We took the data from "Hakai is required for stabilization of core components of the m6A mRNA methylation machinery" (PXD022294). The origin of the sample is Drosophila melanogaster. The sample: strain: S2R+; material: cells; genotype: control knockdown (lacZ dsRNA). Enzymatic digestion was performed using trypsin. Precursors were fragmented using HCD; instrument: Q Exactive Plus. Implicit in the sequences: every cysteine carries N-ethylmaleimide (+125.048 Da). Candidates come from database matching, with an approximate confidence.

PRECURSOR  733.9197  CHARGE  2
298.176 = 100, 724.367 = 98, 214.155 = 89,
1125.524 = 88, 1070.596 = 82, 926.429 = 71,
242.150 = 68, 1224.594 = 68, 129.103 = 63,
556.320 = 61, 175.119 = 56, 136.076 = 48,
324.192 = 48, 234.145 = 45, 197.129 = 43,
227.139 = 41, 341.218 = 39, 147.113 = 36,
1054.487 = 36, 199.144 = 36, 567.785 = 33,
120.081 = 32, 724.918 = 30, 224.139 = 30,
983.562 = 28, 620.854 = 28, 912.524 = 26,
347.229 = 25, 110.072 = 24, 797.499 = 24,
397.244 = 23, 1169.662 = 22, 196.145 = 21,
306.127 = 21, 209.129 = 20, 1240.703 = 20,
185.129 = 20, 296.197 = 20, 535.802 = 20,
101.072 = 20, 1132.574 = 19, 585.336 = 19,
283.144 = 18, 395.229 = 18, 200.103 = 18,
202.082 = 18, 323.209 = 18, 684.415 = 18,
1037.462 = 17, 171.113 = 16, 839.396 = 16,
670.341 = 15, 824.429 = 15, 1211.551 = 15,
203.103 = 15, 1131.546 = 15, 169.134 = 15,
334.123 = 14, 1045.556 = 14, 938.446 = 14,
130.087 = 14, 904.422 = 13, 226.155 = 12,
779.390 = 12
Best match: [+42.0106]-ALAVSADLKPNGIR
Assignment confidence: highly likely, 85%
Next best: anything else (less likely, 15%)
Mods: acetylation on the N-terminus
Monoisotopic mass: 1465.8253 Da
Precursor mass error: -0.3 ppm
Explained intensity: 32%
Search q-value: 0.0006
Precursor neutral mass: 1465.825 Da
Annotated peaks:
298.176 = 100 = b3, 724.367 = 98 = ?, 214.155 = 89 = ?,
1125.524 = 88 = ?, 1070.596 = 82 = y10, 926.429 = 71 = ?,
242.150 = 68 = ?, 1224.594 = 68 = ?, 129.103 = 63 = ?,
556.320 = 61 = y5, 175.119 = 56 = y1, 136.076 = 48 = ?,
324.192 = 48 = ?, 234.145 = 45 = ?, 197.129 = 43 = ?,
227.139 = 41 = b2, 341.218 = 39 = ?, 147.113 = 36 = ?,
1054.487 = 36 = ?, 199.144 = 36 = a2, 567.785 = 33 = ?,
120.081 = 32 = ?, 724.918 = 30 = precursor-H2O++, 224.139 = 30 = ?,
983.562 = 28 = y9, 620.854 = 28 = y12++, 912.524 = 26 = y8,
347.229 = 25 = ?, 110.072 = 24 = ?, 797.499 = 24 = y7,
397.244 = 23 = b4, 1169.662 = 22 = y11, 196.145 = 21 = ?,
306.127 = 21 = ?, 209.129 = 20 = b2-H2O, 1240.703 = 20 = y12,
185.129 = 20 = ?, 296.197 = 20 = ?, 535.802 = 20 = y10++,
101.072 = 20 = ?, 1132.574 = 19 = ?, 585.336 = 19 = y11++,
283.144 = 18 = ?, 395.229 = 18 = ?, 200.103 = 18 = ?,
202.082 = 18 = ?, 323.209 = 18 = ?, 684.415 = 18 = y6,
1037.462 = 17 = ?, 171.113 = 16 = ?, 839.396 = 16 = ?,
670.341 = 15 = b7, 824.429 = 15 = ?, 1211.551 = 15 = ?,
203.103 = 15 = ?, 1131.546 = 15 = ?, 169.134 = 15 = ?,
334.123 = 14 = ?, 1045.556 = 14 = ?, 938.446 = 14 = ?,
130.087 = 14 = ?, 904.422 = 13 = ?, 226.155 = 12 = ?,
779.390 = 12 = ?